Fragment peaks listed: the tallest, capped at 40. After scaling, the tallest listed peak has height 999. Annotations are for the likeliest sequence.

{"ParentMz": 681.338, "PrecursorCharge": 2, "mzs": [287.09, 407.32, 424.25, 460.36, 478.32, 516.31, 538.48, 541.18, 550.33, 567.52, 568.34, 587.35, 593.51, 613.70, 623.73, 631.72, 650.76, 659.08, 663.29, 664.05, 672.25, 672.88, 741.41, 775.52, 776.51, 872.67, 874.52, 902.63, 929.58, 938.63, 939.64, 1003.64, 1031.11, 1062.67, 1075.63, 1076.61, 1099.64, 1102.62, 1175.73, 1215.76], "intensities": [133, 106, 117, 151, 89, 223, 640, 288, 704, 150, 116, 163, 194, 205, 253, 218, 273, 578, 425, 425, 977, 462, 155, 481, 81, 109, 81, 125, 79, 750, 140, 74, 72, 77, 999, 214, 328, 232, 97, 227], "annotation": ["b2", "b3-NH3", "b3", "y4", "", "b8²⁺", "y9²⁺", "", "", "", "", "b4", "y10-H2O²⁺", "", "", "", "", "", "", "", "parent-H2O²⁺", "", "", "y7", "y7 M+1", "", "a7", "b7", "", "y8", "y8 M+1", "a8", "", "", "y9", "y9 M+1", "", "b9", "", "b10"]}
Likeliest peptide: [Carbamidomethyl]-TQHYSVEEAIK
Confidence in the match: low

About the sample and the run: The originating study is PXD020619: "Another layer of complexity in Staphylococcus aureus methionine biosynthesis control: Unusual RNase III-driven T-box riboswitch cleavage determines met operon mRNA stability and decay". The biological source of the sample is Staphylococcus aureus subsp. aureus str. Newman. Sample conditions: strain: Newman; material: cells; medium: chemically defined medium without methionine; treatment: methionine addition after methionine deprivation; dose: 10 mM methionine. enzyme=trypsin. Fragment masses are of low resolution, good to about 0.5 m/z.